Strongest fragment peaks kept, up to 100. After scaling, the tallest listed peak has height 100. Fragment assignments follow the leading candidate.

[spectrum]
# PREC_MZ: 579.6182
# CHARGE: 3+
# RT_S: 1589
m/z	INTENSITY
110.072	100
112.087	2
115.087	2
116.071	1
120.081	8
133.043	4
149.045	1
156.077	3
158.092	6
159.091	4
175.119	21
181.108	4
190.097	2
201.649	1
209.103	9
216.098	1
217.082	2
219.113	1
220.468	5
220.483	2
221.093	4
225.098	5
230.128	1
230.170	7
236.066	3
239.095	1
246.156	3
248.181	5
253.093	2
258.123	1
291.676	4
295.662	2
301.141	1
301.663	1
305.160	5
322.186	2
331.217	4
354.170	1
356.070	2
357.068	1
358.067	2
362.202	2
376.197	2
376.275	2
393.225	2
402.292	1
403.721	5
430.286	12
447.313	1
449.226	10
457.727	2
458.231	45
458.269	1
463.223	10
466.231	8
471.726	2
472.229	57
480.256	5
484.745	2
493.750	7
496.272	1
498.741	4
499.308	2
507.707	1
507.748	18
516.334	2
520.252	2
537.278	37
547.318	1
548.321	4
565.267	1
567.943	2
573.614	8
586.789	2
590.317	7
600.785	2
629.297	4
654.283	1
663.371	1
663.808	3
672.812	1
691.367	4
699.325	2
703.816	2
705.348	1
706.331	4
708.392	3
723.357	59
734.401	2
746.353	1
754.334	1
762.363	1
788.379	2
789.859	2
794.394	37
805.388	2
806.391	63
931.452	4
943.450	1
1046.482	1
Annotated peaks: immonium H 110.072, immonium R-NH3 112.087, immonium F 120.081, immonium C(cam) 133.043, y1-NH3 158.092, immonium W 159.091, y1 175.119, int HA-CO 181.108, int HA 209.103, int GSA 216.098, int TN(+0.98) 217.082, int AF 219.113, int N(+0.98)H-CO 225.098, int AW-CO 230.128, tag ion 230.170, int N(+0.98)H 253.093, int AW 258.123, y2-NH3 305.160, y2 322.186, b1 331.217, y3-NH3 376.197, y3 393.225, a2 402.292, b2 430.286, y8++ 466.231, b6++ 472.229, y4 480.256, b7-H2O++ 498.741, b7++ 507.748, y5-NH3 520.252, y5 537.278, y10-H2O++ 565.267, prec-H2O+++ 573.614, b3 590.317, b8++ 600.785, b9++ 629.297, y11++ 654.283, a4 663.371, b10-H2O++ 663.808, b10++ 672.812, b4 691.367, b11-H2O++ 699.325, y12++ 703.816, y6-H2O 705.348, y6-NH3 706.331, y6 723.357, b5-H2O 788.379, y7 794.394, b5 806.391, y8 931.452, b6 943.450, y9 1046.482
Matches:
* (+229.16)-TVC(+57.02)TN(+0.98)HAWGSAFR (prob. 99%)
PTMs: a TMT 6/10/11-plex tag on the N-terminus, carbamidomethylation on C3 and deamidation on N5 | Molecular formula: C73[13C]4H114N21[15N]O22S | Explained intensity: 77% | Bonds covered: 12 of 12 | Measured neutral mass: 1735.833 Da

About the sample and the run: Species sampled: Oceanidesulfovibrio marinus. Sample conditions: run type: fraction series; strain: CS1; material: cells. Digestion protease: trypsin. Run on Q Exactive Plus, fragmented with HCD.